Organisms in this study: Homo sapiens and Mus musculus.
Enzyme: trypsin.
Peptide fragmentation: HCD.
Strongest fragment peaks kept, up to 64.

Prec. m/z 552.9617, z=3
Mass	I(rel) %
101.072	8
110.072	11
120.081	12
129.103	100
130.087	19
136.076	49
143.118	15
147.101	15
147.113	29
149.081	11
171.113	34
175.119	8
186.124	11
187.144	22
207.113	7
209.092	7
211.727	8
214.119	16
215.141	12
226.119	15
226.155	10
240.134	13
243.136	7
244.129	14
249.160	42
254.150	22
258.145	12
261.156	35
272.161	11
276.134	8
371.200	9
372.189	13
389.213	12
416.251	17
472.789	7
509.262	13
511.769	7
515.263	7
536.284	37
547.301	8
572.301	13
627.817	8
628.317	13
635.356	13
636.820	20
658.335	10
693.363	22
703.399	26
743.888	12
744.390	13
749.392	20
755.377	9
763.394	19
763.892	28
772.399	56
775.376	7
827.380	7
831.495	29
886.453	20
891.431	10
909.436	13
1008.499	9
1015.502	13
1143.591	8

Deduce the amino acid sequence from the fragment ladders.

Taking the precursor at m/z 552.9617 with its charge of 3+, we get a neutral mass of 1655.863 Da.

Starting from water plus a proton (19.018), the y series reads from the C-terminus:
y1 147.113: +128.095 = K
y2 261.156: +114.043 = N
y3 389.213: +128.057 = Q
y4 536.284: +147.071 = F
y5 635.356: +99.072 = V
y6 749.392: +114.036 = N
y7 886.453: +137.061 = H
y8 1015.502: +129.049 = E
y9 1143.591: +128.089 = K
Intact peptide (MH+) less the final y ion: 513.28 = a gap that this step does not resolve

b ions, from the N-terminus, starting at a proton (1.007):
b2 171.113: +170.106 = a gap that fits A + V, or G + L/I (order open)
b3 272.161: +101.048 = T

b 272.161 plus y 1143.591 differs from the neutral mass plus two protons by 242.13 = a gap that fits E + L/I, or K + N (order open)

These singly charged ions give only part of the sequence: [gap 170.106]T[gap 242.13]KEHNVFQNK.

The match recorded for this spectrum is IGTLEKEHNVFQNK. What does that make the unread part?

The gap of 170.106 is IG, calculated 170.106.
The gap of 242.13 is LE, calculated 242.127.
The peptide's calculated mass is 1655.863 Da.

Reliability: 99%
Explained peaks: 101.07 -> Q immonium, 110.07 -> H immonium, 120.08 -> F immonium, 129.10 -> y1-H2O, 130.09 -> y1-NH3, 143.12 -> a2, 147.11 -> y1, 171.11 -> b2, 186.12 -> int NV-CO, 187.14 -> int TL-CO, 214.12 -> int NV, 215.14 -> int TL, 240.13 -> int EK-H2O, 243.14 -> int LE, 244.13 -> y2-NH3, 254.15 -> b3-H2O, 258.15 -> int EK, 261.16 -> y2, 272.16 -> b3, 276.13 -> int FQ, 372.19 -> y3-NH3, 389.21 -> y3, 511.77 -> b9++, 536.28 -> y4, 572.30 -> y9++, 627.82 -> y10-H2O++, 635.36 -> y5, 636.82 -> y10++, 693.36 -> y11++, 743.89 -> y12++, 744.39 -> y12++ iso1, 749.39 -> y6, 763.39 -> y13-H2O++, 763.89 -> y13-NH3++, 772.40 -> y13++, 886.45 -> y7, 1015.50 -> y8, 1143.59 -> y9